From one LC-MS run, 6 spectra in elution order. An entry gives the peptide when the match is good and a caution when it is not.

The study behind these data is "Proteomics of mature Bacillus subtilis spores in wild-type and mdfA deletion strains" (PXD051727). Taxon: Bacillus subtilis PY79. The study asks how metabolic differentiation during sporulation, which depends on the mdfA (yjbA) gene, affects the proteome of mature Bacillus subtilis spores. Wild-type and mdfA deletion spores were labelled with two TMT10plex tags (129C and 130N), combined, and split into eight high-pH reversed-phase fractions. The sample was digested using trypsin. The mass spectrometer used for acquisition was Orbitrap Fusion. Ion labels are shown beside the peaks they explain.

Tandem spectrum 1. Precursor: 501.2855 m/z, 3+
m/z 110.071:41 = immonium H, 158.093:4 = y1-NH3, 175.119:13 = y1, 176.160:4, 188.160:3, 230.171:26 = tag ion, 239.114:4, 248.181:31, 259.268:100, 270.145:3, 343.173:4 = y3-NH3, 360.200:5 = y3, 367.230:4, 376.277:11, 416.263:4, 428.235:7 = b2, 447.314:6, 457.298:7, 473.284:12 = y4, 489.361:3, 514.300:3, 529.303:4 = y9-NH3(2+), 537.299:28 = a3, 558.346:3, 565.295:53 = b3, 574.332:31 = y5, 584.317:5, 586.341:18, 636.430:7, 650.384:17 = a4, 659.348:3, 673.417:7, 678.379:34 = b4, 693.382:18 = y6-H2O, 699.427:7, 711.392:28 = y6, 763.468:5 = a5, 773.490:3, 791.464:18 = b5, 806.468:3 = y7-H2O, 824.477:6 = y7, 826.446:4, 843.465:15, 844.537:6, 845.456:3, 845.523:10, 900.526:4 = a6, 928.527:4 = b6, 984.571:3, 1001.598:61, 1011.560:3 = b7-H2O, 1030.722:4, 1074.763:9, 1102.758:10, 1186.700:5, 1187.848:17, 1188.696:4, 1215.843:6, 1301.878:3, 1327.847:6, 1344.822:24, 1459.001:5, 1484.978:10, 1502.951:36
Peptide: [TMT6plex]-Q[Ammonia-loss]SHLLHTIQGR
Posterior probability: 0.70
Next best: n/a

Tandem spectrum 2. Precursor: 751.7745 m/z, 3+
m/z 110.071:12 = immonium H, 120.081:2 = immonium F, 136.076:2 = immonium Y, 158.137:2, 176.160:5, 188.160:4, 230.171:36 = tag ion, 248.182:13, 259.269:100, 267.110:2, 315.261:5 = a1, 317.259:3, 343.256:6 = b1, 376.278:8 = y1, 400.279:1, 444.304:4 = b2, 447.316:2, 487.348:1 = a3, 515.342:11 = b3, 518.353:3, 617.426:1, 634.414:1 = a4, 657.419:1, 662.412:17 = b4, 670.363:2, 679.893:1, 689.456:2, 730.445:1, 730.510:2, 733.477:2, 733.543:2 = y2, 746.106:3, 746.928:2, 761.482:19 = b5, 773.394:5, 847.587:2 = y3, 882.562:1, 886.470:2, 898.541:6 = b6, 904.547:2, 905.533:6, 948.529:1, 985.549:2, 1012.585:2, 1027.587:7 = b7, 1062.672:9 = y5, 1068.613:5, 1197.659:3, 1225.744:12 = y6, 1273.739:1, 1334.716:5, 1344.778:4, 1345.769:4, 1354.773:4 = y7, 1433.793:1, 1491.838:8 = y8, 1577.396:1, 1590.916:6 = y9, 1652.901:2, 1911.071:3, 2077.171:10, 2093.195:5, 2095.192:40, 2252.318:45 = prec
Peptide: [TMT6plex]-LTAFVHEYSQNK[TMT6plex]K[TMT6plex] at M+1
Posterior probability: 0.99
Next best: n/a

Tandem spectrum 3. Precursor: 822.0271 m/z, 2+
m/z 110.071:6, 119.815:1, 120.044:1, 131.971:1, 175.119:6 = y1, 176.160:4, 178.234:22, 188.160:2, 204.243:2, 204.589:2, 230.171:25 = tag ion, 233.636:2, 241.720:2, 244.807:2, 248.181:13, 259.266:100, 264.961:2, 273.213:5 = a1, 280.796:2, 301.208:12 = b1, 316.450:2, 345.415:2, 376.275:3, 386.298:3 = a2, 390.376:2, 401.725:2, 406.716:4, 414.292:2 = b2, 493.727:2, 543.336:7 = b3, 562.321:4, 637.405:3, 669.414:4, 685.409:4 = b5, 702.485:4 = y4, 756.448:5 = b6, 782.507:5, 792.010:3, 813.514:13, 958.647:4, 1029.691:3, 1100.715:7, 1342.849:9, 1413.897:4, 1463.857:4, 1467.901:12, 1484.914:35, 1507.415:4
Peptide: [TMT6plex]-AIEAAAIAGIK[TMT6plex]R at M+1
Posterior probability: 0.90
Next best: n/a

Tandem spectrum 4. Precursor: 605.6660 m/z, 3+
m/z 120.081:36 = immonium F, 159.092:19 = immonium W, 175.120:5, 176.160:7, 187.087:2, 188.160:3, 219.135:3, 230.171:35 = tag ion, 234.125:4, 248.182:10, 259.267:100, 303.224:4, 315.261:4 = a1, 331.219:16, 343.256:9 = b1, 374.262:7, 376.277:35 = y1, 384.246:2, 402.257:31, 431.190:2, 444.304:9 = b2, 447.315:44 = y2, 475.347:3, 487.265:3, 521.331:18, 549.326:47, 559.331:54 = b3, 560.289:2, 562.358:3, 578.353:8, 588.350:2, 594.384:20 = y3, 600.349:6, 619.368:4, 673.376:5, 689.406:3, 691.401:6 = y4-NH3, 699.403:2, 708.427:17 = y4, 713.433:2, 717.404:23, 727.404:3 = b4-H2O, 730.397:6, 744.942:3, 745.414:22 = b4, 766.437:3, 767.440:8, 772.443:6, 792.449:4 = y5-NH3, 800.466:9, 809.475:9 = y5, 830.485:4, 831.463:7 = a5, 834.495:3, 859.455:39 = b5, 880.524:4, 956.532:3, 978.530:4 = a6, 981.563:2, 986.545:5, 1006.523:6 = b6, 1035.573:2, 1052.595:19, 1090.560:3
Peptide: [TMT6plex]-ITN[Deamidated]WNFTNFAK[TMT6plex]
Posterior probability: 0.99
Next best: n/a

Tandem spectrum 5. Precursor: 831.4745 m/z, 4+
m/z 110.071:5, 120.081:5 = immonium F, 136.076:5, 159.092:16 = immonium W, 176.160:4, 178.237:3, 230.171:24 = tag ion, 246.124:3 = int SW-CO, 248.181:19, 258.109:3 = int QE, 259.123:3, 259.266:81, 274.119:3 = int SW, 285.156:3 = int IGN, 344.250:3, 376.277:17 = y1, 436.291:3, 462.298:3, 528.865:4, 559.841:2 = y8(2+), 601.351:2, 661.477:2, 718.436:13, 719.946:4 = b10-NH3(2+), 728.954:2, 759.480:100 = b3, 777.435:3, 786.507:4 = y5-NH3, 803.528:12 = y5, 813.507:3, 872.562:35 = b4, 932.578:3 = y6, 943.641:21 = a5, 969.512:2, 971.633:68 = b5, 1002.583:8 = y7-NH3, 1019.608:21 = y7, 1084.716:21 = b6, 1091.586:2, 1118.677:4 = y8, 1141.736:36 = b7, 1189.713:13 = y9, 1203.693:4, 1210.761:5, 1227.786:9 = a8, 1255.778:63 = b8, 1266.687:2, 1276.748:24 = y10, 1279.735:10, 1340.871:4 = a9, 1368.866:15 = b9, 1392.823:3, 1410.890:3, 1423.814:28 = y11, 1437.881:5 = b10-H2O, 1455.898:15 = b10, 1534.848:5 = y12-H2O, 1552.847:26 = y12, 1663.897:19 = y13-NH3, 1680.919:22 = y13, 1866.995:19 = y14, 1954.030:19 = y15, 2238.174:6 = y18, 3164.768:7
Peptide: [TMT6plex]-K[TMT6plex]GDIVIGNLSWQEFSAVSESALRK[TMT6plex] at M+1
Posterior probability: 0.99
Next best: n/a

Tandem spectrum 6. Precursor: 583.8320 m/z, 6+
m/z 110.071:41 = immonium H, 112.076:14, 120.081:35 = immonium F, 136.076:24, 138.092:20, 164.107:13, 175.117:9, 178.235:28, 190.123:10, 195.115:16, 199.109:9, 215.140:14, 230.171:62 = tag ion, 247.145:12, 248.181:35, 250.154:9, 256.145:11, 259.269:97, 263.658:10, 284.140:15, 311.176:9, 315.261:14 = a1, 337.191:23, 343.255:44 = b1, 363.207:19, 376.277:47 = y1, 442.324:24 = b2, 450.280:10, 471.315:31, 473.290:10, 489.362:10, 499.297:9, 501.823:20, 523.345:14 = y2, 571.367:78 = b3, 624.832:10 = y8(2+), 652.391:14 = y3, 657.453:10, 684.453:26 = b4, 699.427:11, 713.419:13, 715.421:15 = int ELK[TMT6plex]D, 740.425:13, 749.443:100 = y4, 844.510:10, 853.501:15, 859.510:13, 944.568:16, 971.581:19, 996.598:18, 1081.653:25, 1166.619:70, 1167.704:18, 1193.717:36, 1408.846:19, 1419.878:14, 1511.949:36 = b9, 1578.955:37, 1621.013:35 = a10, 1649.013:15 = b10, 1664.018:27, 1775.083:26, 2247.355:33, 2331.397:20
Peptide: [TMT6plex]-LVEIIELK[TMT6plex]DHPWFVASQFHPEFK[TMT6plex] at M+1
Posterior probability: 0.98
Next best: n/a